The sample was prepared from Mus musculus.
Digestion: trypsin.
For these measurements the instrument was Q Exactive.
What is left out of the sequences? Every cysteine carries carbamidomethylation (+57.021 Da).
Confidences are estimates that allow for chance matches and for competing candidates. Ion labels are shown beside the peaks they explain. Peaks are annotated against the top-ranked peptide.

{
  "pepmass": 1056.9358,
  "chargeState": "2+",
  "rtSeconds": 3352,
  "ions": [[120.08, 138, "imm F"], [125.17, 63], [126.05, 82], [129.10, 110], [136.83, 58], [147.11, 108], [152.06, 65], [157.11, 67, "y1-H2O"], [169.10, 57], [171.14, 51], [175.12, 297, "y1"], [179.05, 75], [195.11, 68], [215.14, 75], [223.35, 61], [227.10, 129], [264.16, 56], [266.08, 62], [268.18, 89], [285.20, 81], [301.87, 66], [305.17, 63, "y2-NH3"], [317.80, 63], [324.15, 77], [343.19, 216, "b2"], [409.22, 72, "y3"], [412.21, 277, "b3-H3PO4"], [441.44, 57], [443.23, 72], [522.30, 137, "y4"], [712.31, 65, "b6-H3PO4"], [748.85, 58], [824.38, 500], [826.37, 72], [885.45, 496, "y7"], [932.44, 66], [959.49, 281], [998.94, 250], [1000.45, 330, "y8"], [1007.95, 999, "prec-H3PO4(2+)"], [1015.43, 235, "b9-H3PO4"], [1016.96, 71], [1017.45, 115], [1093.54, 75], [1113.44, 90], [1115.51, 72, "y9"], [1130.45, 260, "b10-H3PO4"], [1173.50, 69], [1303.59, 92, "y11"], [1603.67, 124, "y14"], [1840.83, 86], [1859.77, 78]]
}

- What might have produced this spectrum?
  RWS(+79.97)GNESTDDFSELSFR
Estimated confidence: firm
Could also be: nothing close

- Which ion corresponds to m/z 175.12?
  m/z 175.12, ion y1, the last residue (R), charge 1+.

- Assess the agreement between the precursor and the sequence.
  Using the theoretical m/z of 1056.9366, one obtains an error of -0.7 ppm.

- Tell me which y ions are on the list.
  y1, y3, y4, y7, y8, y9, y11 and y14.